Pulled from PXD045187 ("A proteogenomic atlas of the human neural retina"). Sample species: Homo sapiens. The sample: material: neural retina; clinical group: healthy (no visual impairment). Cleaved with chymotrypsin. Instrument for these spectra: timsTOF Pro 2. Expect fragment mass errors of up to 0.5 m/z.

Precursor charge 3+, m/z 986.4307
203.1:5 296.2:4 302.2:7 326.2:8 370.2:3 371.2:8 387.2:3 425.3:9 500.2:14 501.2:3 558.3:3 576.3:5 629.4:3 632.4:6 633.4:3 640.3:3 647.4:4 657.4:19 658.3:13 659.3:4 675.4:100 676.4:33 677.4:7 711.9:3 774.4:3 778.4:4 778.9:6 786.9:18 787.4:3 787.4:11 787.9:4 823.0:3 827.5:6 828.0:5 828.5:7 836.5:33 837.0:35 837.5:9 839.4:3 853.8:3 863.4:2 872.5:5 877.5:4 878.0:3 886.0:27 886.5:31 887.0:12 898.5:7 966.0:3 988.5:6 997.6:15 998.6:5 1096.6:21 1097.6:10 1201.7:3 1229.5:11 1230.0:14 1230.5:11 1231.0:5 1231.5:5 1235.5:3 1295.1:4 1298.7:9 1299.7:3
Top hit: (+42.01)-AEQEPTAEQLAQIAAENEEDEHSVNY
Confidence: tentative
Measured neutral mass: 2956.270 Da
Annotated peaks: y2 = 296.2, b3 = 371.2, b4 = 500.2, b4 isotope = 501.2, y7 = 863.4, b8 = 898.5, b20-H2O++ = 1096.6, y22++ or b22-H2O++ = 1229.5, y10 = 1235.5